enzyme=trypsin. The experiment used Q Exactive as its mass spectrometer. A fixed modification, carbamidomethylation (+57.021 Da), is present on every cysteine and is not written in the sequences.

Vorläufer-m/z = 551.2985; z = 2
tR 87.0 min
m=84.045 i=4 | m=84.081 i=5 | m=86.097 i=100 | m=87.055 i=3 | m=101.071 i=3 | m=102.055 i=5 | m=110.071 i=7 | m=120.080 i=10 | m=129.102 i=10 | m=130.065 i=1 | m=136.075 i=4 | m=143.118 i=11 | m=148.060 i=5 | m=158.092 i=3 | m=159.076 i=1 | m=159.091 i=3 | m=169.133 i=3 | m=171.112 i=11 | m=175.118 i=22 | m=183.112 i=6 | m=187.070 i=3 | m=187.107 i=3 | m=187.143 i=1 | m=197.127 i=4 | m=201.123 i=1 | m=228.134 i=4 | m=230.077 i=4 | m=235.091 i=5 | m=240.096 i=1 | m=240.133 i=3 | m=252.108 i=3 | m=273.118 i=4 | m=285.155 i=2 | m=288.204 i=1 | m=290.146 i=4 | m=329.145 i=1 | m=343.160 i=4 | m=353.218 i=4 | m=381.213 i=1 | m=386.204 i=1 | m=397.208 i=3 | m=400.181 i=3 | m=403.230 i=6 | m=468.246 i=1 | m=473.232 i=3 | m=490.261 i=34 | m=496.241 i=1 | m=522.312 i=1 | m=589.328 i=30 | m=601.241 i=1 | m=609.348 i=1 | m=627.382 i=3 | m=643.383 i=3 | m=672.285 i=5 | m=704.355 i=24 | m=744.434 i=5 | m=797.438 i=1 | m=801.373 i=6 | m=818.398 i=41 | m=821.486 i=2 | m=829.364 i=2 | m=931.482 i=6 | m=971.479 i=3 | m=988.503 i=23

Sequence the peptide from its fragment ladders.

The neutral mass calculated from the precursor m/z 551.2985 and charge 2+ is 1100.582 Da.

With water plus a proton (19.018) as the starting point, the y ladder from the C-terminus reads:
y1 175.118: +156.100 = R
y2 290.146: +115.028 = D
y3 403.230: +113.084 = L/I
y4 490.261: +87.031 = S
y5 589.328: +99.067 = V
y6 704.355: +115.027 = D
y7 818.398: +114.043 = N
y8 931.482: +113.084 = L/I
y9 988.503: +57.021 = G
Step from the last y ion to MH+: 113.09 = L/I

Matched to LGLNDVSLDR, 1100.583 Da calc. Note that the steps do not separate L from I.

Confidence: 99%
Peak annotations: y1+ +R 175.12 | y2+ +D 290.15 | y3+ +L 403.23 | y4+ +S 490.26 | y5+ +V 589.33 | y6+ +D 704.36 | y7+ +N 818.40 | y8+ +L 931.48 | y9+ +G 988.50 | b2+ +LG 171.11 | y1-NH3+ 158.09 | y2-NH3+ 273.12 | y3-NH3+ 386.20 | y4-NH3+ 473.23 | y7-NH3+ 801.37 | y9-NH3+ 971.48 | b4-NH3+ 381.21 | b5-NH3+ 496.24 | a2+ 143.12 | int(SL-H2O) 183.11 | int(VS) 187.11 | int(SL) 201.12 | int(LN) 228.13 | int(ND) 230.08 | int(GLN) 285.16 | int(NDV) 329.15 | int(LND) 343.16 | int(GLND) 400.18 | imm L/I 86.10 | imm N 87.06